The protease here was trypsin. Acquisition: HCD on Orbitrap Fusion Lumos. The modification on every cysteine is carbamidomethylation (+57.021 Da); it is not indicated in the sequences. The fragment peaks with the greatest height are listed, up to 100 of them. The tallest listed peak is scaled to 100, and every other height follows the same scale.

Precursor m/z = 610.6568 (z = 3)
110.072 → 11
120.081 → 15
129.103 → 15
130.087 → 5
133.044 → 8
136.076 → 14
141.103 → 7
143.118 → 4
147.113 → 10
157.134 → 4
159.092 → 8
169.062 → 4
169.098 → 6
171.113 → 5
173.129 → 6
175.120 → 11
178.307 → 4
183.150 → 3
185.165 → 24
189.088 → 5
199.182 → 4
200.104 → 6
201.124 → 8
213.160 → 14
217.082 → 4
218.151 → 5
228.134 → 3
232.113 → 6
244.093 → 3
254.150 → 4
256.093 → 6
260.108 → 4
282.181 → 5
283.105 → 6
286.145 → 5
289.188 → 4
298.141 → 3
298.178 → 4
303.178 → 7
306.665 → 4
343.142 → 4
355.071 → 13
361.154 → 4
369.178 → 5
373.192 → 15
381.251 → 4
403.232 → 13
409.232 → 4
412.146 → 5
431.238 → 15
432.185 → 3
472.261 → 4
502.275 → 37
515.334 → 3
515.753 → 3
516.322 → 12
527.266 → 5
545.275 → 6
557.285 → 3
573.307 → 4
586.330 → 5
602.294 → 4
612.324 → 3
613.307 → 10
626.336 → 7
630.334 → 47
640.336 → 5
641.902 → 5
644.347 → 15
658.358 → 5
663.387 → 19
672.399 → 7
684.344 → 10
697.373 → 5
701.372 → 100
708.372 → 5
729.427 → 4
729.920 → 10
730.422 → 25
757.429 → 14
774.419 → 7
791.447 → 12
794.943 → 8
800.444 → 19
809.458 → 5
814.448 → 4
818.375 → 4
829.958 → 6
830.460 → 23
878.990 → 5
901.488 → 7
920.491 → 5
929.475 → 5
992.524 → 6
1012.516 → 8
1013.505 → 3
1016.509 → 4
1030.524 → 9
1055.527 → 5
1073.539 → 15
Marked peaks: 175.120: y1; 303.178: y2; 431.238: y3; 502.275: y4; 630.334: y5; 701.372: y6; 800.444: y7; 1016.509: y9; 1073.539: y10; 213.160: b2; 373.192: b3; 472.261: b4; 573.307: b5; 644.347: b6; 757.429: b7; 814.448: b8; 1030.524: b10; 613.307: y5-NH3; 684.344: y6-NH3; 1055.527: y10-H2O; 626.336: b6-H2O; 1012.516: b10-H2O; 185.165: a2; 143.118: int(LG-CO); 171.113: int(LG); 173.129: int(VT-CO); 189.088: int(ES-CO); 200.104: int(AQ); 201.124: int(VT); 217.082: int(ES); 232.113: int(CV-CO); 260.108: int(CV); 343.142: int(CVT-H2O); 361.154: int(CVT); 133.044: immonium C(cam)
ID: VLCVTALGESVAQAQQR (prob. 0.98)
Chemical formula: C76H132N24O26S
Monoisotopic mass: 1828.9465 Da
Error: +1.1 ppm